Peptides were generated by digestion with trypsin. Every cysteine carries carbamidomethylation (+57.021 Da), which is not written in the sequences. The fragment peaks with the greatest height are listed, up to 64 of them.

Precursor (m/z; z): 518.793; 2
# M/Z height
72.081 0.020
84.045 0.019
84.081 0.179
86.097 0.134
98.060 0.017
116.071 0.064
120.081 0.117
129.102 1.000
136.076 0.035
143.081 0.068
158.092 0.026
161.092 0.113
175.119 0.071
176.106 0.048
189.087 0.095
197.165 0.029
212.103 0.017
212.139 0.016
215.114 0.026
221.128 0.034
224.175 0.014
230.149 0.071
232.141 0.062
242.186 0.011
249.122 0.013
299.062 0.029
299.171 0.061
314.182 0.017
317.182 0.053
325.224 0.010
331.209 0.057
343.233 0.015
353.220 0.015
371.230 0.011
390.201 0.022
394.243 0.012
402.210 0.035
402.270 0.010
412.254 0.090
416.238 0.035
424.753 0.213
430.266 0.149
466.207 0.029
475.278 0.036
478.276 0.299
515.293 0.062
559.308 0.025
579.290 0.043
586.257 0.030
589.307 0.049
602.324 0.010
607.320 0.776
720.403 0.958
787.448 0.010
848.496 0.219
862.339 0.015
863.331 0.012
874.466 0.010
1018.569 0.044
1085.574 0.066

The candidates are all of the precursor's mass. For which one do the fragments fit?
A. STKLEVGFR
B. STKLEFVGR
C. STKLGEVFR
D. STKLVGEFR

Option: B; peptide: STKLEFVGR.

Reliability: confident
Fragment assignments: [(720.403, "y6"), (607.320, "y5"), (478.276, "y4"), (848.496, "y7"), (424.753, "y7^2"), (84.081, "imm. K-17"), (430.266, "b4"), (86.097, "imm. L/I"), (120.081, "imm. F"), (161.092, "a2"), (189.087, "b2"), (412.254, "b4-18"), (230.149, "internal TK"), (175.119, "y1"), (232.141, "y2"), (299.171, "b3-18"), (331.209, "y3"), (317.182, "b3"), (589.307, "y5-18"), (475.278, "y8^2"), (416.238, "y7-17^2"), (158.092, "y1-17"), (215.114, "y2-17"), (559.308, "b5"), (390.201, "internal LEF"), (72.081, "imm. V"), (84.045, "imm. E-18"), (314.182, "y3-17"), (212.139, "internal TK-18"), (343.233, "internal TKL"), (353.220, "internal KLE-18"), (371.230, "internal KLE"), (242.186, "internal KL"), (325.224, "internal TKL-18"), (402.270, "a4")]